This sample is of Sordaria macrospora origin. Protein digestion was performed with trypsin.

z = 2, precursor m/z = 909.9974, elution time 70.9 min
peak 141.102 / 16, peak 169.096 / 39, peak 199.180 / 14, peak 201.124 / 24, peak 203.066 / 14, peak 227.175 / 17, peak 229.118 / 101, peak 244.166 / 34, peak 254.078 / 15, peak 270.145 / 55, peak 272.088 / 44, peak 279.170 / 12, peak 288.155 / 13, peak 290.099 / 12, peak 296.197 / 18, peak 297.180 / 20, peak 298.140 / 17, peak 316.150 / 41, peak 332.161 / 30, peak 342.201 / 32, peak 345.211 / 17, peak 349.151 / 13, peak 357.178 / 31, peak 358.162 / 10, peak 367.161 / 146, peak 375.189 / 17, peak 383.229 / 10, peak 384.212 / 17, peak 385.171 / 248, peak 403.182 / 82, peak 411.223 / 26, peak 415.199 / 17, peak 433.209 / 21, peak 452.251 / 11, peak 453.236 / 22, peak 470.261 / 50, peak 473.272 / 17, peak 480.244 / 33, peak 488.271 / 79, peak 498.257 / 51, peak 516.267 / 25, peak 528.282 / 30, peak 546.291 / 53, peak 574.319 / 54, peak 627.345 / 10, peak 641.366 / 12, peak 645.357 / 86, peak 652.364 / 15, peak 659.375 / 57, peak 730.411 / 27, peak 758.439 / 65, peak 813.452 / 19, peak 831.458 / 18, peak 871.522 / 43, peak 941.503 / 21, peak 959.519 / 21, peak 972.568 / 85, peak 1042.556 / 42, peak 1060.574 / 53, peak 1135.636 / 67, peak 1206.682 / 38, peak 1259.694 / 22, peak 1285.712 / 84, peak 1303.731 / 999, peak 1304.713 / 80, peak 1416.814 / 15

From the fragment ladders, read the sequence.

Charge 2+ and m/z 909.9974 put the neutral mass of the precursor at 1817.980 Da.

y series read C-terminus first; origin at water plus a proton (19.018):
y2 244.166: +225.148 = a gap that could be K + P
y3 345.211: +101.045 = T
y4 473.272: +128.061 = Q
y5 574.319: +101.047 = T
y6 645.357: +71.038 = A
y7 758.439: +113.082 = L/I
y8 871.522: +113.083 = L/I
y9 972.568: +101.046 = T
y10 1135.636: +163.068 = Y
y11 1206.682: +71.046 = A
y12 1303.731: +97.049 = P
y13 1416.814: +113.083 = L/I
From the last y ion to the whole peptide (MH+): 402.17 = unidentified residues

From the N-terminus, the b series, with one proton (1.007) as its origin:
b2 229.118: +228.111 = a gap that could be D + L/I, or E + V, or M + P
b3 316.150: +87.032 = S
b4 403.182: +87.032 = S
b5 516.267: +113.085 = L/I

What the steps support is (228.111 Da)SSLPAYTLLATQT(225.148 Da); they leave the rest open. Leu and Ile weigh the same, so both are written L.

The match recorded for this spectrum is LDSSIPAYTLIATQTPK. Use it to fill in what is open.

228.111 Da is LD, whose residues add up to 228.111.
225.148 Da is PK, whose residues add up to 225.148.
Calculated mass 1817.977 Da; observed 1817.980 Da.

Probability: 0.99
Matched peaks: 244.166 (y2), 345.211 (y3), 473.272 (y4), 574.319 (y5), 645.357 (y6), 758.439 (y7), 871.522 (y8), 972.568 (y9), 1135.636 (y10), 1206.682 (y11), 1303.731 (y12), 652.364 (y12(2+)), 1416.814 (y13), 229.118 (b2), 316.150 (b3), 403.182 (b4), 516.267 (b5), 627.345 (y6-18), 1285.712 (y12-18), 298.140 (b3-18), 385.171 (b4-18), 498.257 (b5-18), 201.124 (a2), 288.155 (a3), 375.189 (a4), 488.271 (a5), 141.102 (int PA-28), 169.096 (int PA), 199.180 (int LI-28), 203.066 (int DS), 227.175 (int LI), 272.088 (int DSS-18), 290.099 (int DSS), 332.161 (int PAY), 433.209 (int PAYT), 546.291 (int PAYTL), 659.375 (int PAYTLI)